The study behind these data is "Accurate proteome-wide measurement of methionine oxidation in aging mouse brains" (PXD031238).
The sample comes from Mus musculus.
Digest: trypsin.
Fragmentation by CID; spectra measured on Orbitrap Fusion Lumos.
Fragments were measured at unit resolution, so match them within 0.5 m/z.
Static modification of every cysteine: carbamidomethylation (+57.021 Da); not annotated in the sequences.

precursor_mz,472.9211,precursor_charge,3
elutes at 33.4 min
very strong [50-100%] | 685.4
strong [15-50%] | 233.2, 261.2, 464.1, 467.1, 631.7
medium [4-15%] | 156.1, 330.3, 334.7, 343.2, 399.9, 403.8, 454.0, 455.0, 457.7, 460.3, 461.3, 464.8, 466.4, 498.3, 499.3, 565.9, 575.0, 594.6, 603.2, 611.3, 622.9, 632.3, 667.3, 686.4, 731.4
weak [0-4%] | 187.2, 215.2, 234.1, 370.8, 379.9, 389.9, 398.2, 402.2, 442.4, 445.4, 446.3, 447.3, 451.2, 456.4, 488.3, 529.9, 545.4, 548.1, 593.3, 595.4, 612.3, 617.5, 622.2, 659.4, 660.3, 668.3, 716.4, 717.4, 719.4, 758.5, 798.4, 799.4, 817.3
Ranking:
  GPGGRPHFLTQLH (near certain)
Modified residues: none; Chemical formula: C64H97N21O16; Theoretical neutral mass: 1415.7422 Da; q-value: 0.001; Protein: Protein kinase C gamma type (Prkcg, P63318); Location: 409-421; Neutral mass: 1415.741 Da; Specificity: one end was not made by the enzyme; Order not shown by the fragments: P2-H7, T10-L12
Assignments: 156.1 (y1), 330.3 (b7²⁺), 403.8 (b8²⁺), 454.0 (y12³⁺), 460.3 (b9²⁺), 467.1 (p-H2O³⁺), 498.3 (y4), 575.0 (y9²⁺ or b11²⁺), 611.3 (y5), 612.3 (y5 isotope), 631.7 (b12²⁺ or y11²⁺), 659.4 (b7), 660.3 (b7 isotope), 758.5 (y6)